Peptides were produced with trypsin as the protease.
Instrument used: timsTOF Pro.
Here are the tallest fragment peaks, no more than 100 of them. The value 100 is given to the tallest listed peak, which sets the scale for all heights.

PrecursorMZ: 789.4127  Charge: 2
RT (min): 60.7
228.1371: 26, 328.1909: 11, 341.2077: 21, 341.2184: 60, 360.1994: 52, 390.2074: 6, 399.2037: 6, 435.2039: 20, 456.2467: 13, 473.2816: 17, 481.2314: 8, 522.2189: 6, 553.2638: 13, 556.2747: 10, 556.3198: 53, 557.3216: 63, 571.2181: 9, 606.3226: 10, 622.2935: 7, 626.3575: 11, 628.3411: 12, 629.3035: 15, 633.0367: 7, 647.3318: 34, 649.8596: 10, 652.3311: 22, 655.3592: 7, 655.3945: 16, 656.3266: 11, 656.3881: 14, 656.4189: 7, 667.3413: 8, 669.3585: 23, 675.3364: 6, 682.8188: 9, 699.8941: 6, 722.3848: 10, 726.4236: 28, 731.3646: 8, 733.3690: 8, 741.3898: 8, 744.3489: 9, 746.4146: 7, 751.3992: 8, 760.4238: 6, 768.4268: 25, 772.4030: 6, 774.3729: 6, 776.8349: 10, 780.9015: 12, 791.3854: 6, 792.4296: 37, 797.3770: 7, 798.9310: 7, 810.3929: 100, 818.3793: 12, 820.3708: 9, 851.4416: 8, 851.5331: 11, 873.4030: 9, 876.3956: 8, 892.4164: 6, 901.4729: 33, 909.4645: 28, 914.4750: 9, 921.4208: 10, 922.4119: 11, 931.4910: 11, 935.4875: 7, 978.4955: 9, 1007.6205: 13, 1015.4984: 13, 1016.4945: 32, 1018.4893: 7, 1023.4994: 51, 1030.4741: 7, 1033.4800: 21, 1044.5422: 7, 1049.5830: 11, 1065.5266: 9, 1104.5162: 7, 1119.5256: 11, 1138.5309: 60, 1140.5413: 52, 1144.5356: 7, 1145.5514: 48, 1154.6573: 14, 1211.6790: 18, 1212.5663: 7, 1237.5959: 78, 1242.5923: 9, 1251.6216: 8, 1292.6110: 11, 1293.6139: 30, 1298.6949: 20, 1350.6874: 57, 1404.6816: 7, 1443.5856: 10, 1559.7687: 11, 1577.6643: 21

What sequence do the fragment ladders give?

Since the precursor at m/z 789.4127 has charge 2+, its neutral mass is 1576.811 Da.

Reading the y ions from the C-terminus, with water plus a proton (19.018) as the start:
y? 360.1994: +341.1816 = a stretch of undetermined residues
y? 473.2816: +113.0822 = L/I
y? 647.3318: +174.0502 = C(+71.04)
y? 810.3929: +163.0611 = Y
y? 909.4645: +99.0716 = V
y? 1023.4994: +114.0349 = N
y? 1138.5309: +115.0315 = D
y? 1237.5959: +99.0650 = V
y? 1350.6874: +113.0915 = L/I
Final y -> MH+: 227.13 = a gap that may be A + R, or L/I + N, or Q + V (this step gives no order)

Series: b; read from: N-terminus; start: a proton (1.007):
b2 228.1371: +227.1298 = a gap that may be A + R, or L/I + N, or Q + V (this step gives no order)
b3 341.2184: +113.0813 = L/I
b? 669.3585: +328.1401 = a stretch of undetermined residues
b? 768.4268: +99.0683 = V
b? 931.4910: +163.0642 = Y

These steps get as far as (227.1298 Da)LVDNVYC[Propionamide]L(341.1816 Da), leaving the gaps open. L is written for L/I.

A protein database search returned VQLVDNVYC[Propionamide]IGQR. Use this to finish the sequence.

Gap 227.1298 -> VQ (227.127)
Gap 341.1816 -> GQR (341.181)
Peptide mass: 1576.803 Da (calculated).

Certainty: confident, 99%
Interpreted peaks: 360.1994 -> y3 | 473.2816 -> y4 | 647.3318 -> y5 | 810.3929 -> y6 | 909.4645 -> y7 | 1023.4994 -> y8 | 1138.5309 -> y9 | 1237.5959 -> y10 | 1350.6874 -> y11 | 228.1371 -> b2 | 341.2184 -> b3 | 669.3585 -> b6 | 768.4268 -> b7 | 931.4910 -> b8 | 667.3413 -> y11-NH3^2+ | 731.3646 -> y12-NH3^2+ | 652.3311 -> b6-NH3 | 751.3992 -> b7-NH3 | 780.9015 -> parent-NH3^2+ | 456.2467 -> int(QLVD)
Likely also present: AVIFEDC[Propionamide]AVPVANR [z=2] - 556.3198 -> y5 | 655.3945 -> y6 | 675.3364 -> b6 | 726.4236 -> y7 | 1015.4984 -> y9